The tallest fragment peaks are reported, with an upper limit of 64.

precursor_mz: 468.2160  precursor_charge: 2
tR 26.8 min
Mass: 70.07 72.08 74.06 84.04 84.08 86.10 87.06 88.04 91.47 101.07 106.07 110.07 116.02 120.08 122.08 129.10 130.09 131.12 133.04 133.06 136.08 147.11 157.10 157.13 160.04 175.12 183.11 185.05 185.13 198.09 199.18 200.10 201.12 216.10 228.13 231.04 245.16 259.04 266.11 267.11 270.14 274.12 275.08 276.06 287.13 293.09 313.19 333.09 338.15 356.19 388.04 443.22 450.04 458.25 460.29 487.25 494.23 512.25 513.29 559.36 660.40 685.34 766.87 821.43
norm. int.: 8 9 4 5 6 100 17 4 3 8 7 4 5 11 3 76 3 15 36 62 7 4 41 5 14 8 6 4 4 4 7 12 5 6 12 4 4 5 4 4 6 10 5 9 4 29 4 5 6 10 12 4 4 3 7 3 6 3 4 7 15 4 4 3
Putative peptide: (+43.01)-IAQSSLC(+57.02)N (90%)
Elemental formula: C36H62N12O15S | Protein match: Uteroglobin (SCGB1A1, P11684) | Position in protein: 84-91 | Taxon: Homo sapiens
Assignments: imm Q-NH3 = 84.04, imm L/I = 86.10, imm N = 87.06, imm Q = 101.07, a1 = 129.10, imm C(cam) = 133.04, y1 = 133.06, b1 = 157.10, internal-SL-H2O = 183.11, internal-QS-H2O = 198.09, internal-AQ = 200.10, internal-SL = 201.12, internal-QS = 216.10, b2 = 228.13, internal-LC(+57.02) = 274.12, y2-H2O = 275.08, y2-NH3 = 276.06, internal-AQS = 287.13, y2 = 293.09, b3 = 356.19, b4 = 443.22, b5-H2O = 512.25

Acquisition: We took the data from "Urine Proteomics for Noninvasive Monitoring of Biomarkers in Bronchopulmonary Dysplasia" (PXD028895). organism=Homo sapiens. Sample conditions: material: urine; time: within 72 hours of birth; extract: MStern Blotting tryptic digest. Enzyme used for proteolysis: trypsin. The fragmentation method was HCD, and the measurements were made on Q Exactive.